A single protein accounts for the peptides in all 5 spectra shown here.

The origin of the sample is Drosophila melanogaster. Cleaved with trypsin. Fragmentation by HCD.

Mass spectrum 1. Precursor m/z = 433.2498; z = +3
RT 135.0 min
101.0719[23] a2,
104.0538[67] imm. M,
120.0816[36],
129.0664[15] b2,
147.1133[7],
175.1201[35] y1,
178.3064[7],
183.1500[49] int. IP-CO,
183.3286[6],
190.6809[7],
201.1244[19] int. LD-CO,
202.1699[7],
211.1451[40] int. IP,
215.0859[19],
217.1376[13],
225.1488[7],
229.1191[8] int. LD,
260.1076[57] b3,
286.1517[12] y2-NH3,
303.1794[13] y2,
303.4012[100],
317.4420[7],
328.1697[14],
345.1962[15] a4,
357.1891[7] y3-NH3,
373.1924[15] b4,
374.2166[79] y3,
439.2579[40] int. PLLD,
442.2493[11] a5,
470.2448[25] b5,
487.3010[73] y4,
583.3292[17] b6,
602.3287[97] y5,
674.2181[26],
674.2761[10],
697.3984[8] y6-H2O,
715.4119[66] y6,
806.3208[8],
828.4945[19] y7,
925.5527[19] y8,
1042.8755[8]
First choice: GAMIPLLDLAQR
Assignment confidence: 0.99
Other possibilities: none found

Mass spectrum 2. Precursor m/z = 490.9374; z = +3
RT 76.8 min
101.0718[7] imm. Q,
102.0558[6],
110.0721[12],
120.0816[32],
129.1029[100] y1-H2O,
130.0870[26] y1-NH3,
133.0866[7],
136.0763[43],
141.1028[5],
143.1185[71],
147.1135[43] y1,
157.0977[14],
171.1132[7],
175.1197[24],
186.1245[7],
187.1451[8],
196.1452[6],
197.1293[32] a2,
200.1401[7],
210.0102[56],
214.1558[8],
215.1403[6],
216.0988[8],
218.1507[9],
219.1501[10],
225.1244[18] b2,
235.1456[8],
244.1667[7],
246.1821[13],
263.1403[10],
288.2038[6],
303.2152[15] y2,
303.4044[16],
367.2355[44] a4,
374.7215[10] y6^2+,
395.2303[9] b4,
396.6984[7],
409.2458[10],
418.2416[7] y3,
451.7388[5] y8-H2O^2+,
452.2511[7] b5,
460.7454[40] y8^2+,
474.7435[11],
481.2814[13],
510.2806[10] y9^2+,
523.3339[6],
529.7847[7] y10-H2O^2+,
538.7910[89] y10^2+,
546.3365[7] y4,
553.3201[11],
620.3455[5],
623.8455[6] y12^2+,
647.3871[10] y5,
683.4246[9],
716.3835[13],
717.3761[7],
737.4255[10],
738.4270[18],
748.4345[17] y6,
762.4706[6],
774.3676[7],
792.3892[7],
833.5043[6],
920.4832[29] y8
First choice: (-17.03)-QLGIGVGDTTKDRK
Assignment confidence: 0.99
Other possibilities: none found

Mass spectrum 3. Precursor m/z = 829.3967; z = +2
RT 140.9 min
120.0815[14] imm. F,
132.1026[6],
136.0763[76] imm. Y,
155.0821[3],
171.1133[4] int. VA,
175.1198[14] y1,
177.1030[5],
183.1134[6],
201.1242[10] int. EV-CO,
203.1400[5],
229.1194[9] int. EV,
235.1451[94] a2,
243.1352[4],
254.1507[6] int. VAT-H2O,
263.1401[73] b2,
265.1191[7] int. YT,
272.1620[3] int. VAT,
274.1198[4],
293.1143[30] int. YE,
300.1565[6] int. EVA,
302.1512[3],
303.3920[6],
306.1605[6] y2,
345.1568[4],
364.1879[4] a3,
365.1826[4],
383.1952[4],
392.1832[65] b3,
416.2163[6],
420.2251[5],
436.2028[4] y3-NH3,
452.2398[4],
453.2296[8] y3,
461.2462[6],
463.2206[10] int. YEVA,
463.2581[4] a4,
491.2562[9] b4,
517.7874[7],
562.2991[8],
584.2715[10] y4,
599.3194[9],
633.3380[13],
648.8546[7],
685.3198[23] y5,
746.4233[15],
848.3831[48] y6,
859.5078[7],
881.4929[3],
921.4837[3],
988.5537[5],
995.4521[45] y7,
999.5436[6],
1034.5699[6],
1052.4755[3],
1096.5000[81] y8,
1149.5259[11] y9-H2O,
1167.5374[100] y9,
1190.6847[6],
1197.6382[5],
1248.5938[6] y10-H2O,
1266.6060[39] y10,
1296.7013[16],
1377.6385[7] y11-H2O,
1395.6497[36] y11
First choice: VYEVATFYTMFMR
Assignment confidence: 0.99
Other possibilities: none found

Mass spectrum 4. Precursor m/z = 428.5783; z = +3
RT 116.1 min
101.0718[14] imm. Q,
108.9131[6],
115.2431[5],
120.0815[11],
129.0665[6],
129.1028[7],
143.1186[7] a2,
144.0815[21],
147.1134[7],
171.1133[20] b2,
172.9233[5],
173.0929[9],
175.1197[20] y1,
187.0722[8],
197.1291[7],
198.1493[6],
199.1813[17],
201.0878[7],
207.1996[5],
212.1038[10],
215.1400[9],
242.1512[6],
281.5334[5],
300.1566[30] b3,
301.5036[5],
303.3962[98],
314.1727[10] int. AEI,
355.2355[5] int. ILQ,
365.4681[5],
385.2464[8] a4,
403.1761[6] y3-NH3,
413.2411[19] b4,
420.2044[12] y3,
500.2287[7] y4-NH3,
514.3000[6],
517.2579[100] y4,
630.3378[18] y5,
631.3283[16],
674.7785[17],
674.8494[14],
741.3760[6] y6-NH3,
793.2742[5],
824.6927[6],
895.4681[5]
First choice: VAEILQLPNMR
Assignment confidence: 0.99
Other possibilities: none found

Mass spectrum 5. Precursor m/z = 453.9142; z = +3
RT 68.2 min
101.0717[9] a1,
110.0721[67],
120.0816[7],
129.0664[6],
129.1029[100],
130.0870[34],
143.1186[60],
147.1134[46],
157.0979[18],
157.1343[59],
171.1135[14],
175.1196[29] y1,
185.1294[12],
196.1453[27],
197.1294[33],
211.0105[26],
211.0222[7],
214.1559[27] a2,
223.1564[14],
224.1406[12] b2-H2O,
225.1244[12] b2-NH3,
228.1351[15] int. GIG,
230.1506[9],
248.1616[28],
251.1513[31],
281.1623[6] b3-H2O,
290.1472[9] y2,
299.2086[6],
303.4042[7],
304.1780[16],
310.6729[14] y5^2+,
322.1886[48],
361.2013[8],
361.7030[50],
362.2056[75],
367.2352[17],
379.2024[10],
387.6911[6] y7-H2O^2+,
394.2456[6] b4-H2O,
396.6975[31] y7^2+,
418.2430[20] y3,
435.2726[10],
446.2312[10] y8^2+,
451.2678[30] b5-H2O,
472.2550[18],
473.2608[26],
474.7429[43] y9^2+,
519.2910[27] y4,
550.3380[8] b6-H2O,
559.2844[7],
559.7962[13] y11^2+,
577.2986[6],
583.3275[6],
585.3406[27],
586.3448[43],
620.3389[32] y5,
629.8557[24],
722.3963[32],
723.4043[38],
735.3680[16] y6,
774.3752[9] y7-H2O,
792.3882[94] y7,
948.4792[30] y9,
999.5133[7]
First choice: QLGIGVGDTTKDR
Assignment confidence: 0.99
Other possibilities: none found

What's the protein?
GH08937p (ND-24, Q7JYN2).

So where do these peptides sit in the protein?
GAMIPLLDLAQR (97-108), VAEILQLPNMR (121-131), VYEVATFYTMFMR (132-144), QLGIGVGDTTKDR (175-187), QLGIGVGDTTKDRK (175-188).

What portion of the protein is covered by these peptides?
They account for 50 of the protein's 269 residues (19%).